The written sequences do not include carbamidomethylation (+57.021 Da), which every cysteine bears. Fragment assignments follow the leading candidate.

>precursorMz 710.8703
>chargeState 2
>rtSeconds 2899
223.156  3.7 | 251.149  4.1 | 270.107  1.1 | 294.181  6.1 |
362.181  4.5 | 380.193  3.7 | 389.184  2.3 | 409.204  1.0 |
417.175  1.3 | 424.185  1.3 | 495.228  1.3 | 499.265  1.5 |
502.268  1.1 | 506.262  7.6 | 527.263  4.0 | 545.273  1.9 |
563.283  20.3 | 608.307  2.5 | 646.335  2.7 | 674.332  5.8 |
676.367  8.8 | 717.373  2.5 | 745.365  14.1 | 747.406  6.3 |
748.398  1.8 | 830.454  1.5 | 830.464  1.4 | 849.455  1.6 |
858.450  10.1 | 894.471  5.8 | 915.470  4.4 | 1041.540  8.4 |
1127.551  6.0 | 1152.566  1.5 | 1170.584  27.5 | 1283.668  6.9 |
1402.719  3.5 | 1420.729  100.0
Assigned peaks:
294.181 → y2 +FK
409.204 → y3 +D
506.262 → y4 +P
563.283 → y5 +G
676.367 → y6 +I
747.406 → y7 +A
894.471 → y8 +F
1041.540 → y9 +F
1170.584 → y10 +E
1283.668 → y11 +I
251.149 → b2 +HI
380.193 → b3 +E
527.263 → b4 +F
674.332 → b5 +F
745.365 → b6 +A
858.450 → b7 +I
915.470 → b8 +G
1127.551 → b10 +PD
545.273 → y5-H2O
1152.566 → y10-H2O
362.181 → b3-H2O
223.156 → a2
499.265 → a4
646.335 → a5
717.373 → a6
830.454 → a7
1420.729 → precursor
270.107 → internal-GPD
417.175 → internal-GPDF
424.185 → internal-EFF
Match: HIEFFAIGPDFK, probability 0.99
Chemical formula: C70H97N15O17
Calculated mass: 1419.7187 Da
Matched intensity: 95%
Backbone bonds with an ion: 10 of 11
Measured neutral mass: 1419.726 Da
Order not fixed by the main ion series: F11-K12

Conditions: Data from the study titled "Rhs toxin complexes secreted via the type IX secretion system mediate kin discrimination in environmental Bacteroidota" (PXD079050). The sample comes from Chryseobacterium nematophagum. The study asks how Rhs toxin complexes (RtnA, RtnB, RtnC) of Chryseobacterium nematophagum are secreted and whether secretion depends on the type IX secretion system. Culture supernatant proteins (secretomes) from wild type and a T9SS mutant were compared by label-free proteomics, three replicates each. The sample: material: culture supernatant (secreted proteins); time: overnight culture; extract: TCA precipitation. Protein digestion was performed with trypsin. Tandem mass spectra were obtained on timsTOF HT.